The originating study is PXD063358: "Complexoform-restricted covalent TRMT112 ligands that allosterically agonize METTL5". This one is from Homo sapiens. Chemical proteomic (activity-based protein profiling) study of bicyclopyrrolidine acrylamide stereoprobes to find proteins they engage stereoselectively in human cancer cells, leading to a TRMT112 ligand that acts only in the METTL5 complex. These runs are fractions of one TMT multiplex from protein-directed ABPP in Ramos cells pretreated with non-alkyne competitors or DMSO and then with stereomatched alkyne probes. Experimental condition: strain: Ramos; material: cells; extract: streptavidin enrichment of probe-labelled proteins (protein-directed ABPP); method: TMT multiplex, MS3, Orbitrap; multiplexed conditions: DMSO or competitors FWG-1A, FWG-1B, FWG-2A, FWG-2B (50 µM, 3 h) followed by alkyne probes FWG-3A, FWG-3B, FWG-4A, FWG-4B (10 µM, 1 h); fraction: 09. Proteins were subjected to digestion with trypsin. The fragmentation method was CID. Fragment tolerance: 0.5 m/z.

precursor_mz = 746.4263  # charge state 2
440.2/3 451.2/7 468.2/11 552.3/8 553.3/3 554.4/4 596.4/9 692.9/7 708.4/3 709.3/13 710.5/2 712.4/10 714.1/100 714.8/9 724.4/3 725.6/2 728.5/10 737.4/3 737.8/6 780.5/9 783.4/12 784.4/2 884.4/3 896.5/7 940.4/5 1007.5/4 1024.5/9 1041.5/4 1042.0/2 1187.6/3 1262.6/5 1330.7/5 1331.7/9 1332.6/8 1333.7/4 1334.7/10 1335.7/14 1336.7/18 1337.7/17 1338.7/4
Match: [+304.2071]-YQLAC[+57.0215]TK[+304.2071] [high]
Molecular formula: C54[13C]14H112N12[15N]4O18S
Matched intensity: 32%
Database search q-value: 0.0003
Taxon: Homo sapiens
Neutral mass: 1490.838 Da
Order not shown by the fragments: none
Assigned peaks:
440.2/3[a1+] 451.2/7[y1+] 468.2/11[b1+] 552.3/8[y2+] 553.3/3[y2+ isotope] 554.4/4[none] 596.4/9[b2+] 692.9/7[none] 708.4/3[none] 709.3/13[b3+] 710.5/2[none] 712.4/10[y3+] 714.1/100[none] 714.8/9[none] 724.4/3[none] 725.6/2[none] 728.5/10[none] 737.4/3[precursor-H2O++] 737.8/6[none] 780.5/9[b4+] 783.4/12[y4+] 784.4/2[y4+ isotope] 884.4/3[none] 896.5/7[y5+] 940.4/5[b5+] 1007.5/4[y6-NH3+] 1024.5/9[y6+] 1041.5/4[b6+] 1042.0/2[none] 1187.6/3[none] 1262.6/5[none] 1330.7/5[none] 1331.7/9[none] 1332.6/8[none] 1333.7/4[none] 1334.7/10[none] 1335.7/14[none] 1336.7/18[none] 1337.7/17[none] 1338.7/4[none]